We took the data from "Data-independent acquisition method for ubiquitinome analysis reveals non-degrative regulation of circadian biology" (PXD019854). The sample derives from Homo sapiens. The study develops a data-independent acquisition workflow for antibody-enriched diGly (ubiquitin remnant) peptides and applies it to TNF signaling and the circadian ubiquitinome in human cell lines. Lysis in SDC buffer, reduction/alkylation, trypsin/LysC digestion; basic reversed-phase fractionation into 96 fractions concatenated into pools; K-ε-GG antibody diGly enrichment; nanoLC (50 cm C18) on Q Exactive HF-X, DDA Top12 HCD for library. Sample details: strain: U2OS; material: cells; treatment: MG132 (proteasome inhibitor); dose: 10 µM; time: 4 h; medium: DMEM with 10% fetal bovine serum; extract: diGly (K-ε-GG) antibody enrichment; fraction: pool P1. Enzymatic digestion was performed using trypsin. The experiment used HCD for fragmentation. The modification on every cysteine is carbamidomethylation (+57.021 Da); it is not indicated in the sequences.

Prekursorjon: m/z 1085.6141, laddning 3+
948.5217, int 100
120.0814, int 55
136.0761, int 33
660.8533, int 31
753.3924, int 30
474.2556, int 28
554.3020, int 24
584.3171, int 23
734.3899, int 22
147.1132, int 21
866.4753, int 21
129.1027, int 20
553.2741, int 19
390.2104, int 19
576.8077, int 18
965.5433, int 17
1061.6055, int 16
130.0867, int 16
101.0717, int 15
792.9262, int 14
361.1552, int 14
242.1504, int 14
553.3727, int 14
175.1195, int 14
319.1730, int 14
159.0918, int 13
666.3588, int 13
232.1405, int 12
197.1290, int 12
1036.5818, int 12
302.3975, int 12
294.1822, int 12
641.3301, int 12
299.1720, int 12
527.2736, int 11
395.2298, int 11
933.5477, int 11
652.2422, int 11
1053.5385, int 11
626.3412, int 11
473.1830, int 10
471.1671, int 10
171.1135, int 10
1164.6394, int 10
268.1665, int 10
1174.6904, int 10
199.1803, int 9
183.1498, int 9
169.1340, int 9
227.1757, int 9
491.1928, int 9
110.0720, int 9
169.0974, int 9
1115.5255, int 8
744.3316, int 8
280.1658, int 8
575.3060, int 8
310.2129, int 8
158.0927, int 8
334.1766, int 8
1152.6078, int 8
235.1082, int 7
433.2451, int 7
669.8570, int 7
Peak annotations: {"147.1132": "y1 +K", "294.1822": "y2 +F", "554.3020": "y4 +PY", "641.3301": "y5 +S", "948.5217": "y8 +PPL", "1061.6055": "y9 +L", "1174.6904": "y10 +I", "744.3316": "b6", "1053.5385": "b9 +PVL", "527.2736": "b9^2+", "1152.6078": "b10 +V", "576.8077": "b10^2+", "626.3412": "b11^2+ +V", "669.8570": "b12^2+ +S", "792.9262": "b14^2+ +FV", "129.1027": "y1-H2O", "130.0867": "y1-NH3", "660.8533": "b12-H2O^2+", "734.3899": "b13-H2O^2+", "158.0927": "a2", "169.1340": "internal PV-CO", "171.1135": "internal GL", "197.1290": "internal PV", "199.1803": "internal IL-CO", "227.1757": "internal IL", "235.1082": "internal SF", "242.1504": "internal GLA", "299.1720": "internal GGLA", "310.2129": "internal PVL", "334.1766": "internal VSF", "395.2298": "internal PPLS", "433.2451": "internal VVSF", "120.0814": "Imm-F", "136.0761": "Imm-Y", "159.0918": "Imm-W"}
Sequence: NAWDKEPVLVVSFVVGGLAVILPPLSPYFK
Estimated confidence: probable, 90%
Modifications: none; Theoretical neutral mass: 3253.8155 Da; Precursor mass error: +1.5 ppm; Intensity explained: 60%; Bond coverage: 13 of 29; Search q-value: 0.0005; Neutral mass: 3253.820 Da; Residues whose order the peaks leave open: N1-E6, P7-L9, F13-V14, V15-V20, P23-L25, P27-Y28